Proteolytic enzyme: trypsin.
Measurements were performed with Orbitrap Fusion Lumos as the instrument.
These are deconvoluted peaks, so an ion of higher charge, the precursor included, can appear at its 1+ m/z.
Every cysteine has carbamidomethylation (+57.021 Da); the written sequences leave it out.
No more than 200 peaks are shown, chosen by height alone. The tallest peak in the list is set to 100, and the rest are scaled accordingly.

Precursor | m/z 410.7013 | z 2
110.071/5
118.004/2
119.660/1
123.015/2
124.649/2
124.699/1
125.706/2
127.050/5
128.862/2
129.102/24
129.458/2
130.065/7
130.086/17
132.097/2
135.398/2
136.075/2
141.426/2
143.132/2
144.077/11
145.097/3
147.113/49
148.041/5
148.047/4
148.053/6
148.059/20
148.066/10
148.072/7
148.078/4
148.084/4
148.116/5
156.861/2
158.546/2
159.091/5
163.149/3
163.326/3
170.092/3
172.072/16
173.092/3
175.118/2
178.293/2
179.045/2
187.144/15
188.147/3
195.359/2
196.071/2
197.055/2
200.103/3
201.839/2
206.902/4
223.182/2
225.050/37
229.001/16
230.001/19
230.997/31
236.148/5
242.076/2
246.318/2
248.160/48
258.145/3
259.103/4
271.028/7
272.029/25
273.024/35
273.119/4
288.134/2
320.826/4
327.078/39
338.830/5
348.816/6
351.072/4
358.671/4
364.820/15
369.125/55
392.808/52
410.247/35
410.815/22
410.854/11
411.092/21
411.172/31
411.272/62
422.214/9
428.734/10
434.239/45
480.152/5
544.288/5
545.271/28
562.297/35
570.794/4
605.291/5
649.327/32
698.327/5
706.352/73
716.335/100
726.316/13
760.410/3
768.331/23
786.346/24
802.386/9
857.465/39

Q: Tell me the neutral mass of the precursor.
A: 819.388 Da, calculated as (m/z − 1.00728) × 2.

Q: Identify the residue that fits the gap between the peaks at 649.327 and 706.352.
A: The difference is 57.025, which corresponds to glycine (G), residue mass 57.021.

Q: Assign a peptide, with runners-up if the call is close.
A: NGSQWTK
Certainty: high
Competing matches: nothing close

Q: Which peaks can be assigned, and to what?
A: 129.102 (y1-H2O), 130.086 (y1-NH3), 144.077 (a2), 147.113 (y1), 159.091 (Imm-W), 172.072 (b2), 242.076 (b3-NH3), 248.160 (y2), 259.103 (b3), 273.119 (internal GSQ), 434.239 (y3), 544.288 (y4-H2O), 545.271 (y4-NH3), 562.297 (y4), 649.327 (y5), 706.352 (y6)

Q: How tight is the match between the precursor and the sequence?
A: The computed m/z is 410.7010; the error is therefore +0.6 ppm.

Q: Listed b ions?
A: b2 and b3.

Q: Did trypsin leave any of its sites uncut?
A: None.